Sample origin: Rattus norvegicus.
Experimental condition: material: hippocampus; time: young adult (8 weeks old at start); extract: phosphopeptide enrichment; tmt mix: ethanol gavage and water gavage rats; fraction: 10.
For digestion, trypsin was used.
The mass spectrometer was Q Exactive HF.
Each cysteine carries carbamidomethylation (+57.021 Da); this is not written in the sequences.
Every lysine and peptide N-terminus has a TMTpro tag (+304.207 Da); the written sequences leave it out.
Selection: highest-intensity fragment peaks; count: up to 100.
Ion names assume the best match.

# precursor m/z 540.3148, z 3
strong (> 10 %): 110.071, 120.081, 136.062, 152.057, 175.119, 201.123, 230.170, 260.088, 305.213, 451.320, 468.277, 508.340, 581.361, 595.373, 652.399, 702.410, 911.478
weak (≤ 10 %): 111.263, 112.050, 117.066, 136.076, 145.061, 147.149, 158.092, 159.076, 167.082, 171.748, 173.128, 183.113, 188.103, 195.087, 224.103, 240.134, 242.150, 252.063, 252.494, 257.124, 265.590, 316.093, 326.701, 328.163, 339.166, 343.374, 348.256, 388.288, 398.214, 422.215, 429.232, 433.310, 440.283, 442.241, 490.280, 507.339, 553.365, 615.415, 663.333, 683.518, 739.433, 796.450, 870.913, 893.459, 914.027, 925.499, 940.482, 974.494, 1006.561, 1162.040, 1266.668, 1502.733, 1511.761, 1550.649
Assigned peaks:
117.066 → internal-SG-28
136.076 → Y immonium
145.061 → internal-SG
159.076 → internal-AS
173.128 → internal-IS-28
183.113 → internal-IS-18
201.123 → internal-IS
260.088 → internal-SGD
305.213 → tag ion
433.310 → y1-18
440.283 → a1
451.320 → y1
468.277 → b1
508.340 → y2
553.365 → a2
581.361 → b2
595.373 → y3
652.399 → b3
739.433 → b4
796.450 → b5
893.459 → b6-18
911.478 → b6
1006.561 → b7-18
Possible peptides: {"YIASGDISGK": "near certain"}
Formula: C60[13C]14H121N13[15N]4O22
Intensity explained: 62%
Bonds covered: 9 of 9
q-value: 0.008
Source protein: WD repeat-containing protein 1 (Wdr1, Q5RKI0)
Protein positions: 72-81
Precursor neutral mass: 1617.923 Da
Termini: one end was not made by the enzyme
Residues the ladder does not order: none